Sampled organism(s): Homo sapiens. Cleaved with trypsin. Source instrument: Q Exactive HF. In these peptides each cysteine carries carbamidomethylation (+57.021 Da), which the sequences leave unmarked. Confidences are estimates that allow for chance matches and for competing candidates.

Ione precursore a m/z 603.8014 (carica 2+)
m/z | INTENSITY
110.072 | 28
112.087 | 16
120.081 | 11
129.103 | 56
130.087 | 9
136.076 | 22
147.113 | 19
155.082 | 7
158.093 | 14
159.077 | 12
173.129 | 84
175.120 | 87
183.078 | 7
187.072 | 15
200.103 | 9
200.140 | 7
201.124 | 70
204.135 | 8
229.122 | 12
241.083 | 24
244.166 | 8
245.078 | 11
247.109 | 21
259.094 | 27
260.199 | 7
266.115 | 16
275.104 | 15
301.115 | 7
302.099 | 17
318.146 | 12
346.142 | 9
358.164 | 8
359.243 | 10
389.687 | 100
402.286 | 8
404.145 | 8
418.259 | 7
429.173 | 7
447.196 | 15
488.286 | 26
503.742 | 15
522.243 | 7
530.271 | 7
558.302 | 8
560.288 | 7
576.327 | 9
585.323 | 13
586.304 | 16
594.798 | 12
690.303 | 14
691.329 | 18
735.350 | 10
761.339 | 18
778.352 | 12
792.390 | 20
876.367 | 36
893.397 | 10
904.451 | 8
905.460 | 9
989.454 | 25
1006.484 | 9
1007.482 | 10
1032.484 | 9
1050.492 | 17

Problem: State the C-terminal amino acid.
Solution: Arginine, R.

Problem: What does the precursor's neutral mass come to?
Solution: 1205.588 Da, calculated as (m/z − 1.00728) × 2.

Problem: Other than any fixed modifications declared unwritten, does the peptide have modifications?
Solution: No modifications to list.

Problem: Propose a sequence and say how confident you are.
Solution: SLLDACESRR
Probability correct: 99%

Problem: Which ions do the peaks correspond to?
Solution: 175.120 y1, 418.259 y3, 778.352 y6, 389.687 y6++, 893.397 y7, 447.196 y7++, 1006.484 y8, 503.742 y8++, 560.288 y9++, 201.124 b2, 876.367 b8, 1032.484 b9, 158.093 y1-NH3, 530.271 y4-NH3, 690.303 y5-NH3, 761.339 y6-NH3, 989.454 y8-NH3, 173.129 a2, 594.798 precursor-H2O++, 159.077 internal DA-CO, 187.072 internal DA, 229.122 internal LD, 112.087 R-NH3 immonium, 1007.482 y8 iso1

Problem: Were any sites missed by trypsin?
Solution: Missed cleavages: 1; C-terminal to R9.

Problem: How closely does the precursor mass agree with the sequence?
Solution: Calc. m/z 603.7984, error +4.9 ppm.

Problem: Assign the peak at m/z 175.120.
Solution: That's y1 at m/z 175.120, in other words the last residue (R), charge 1+.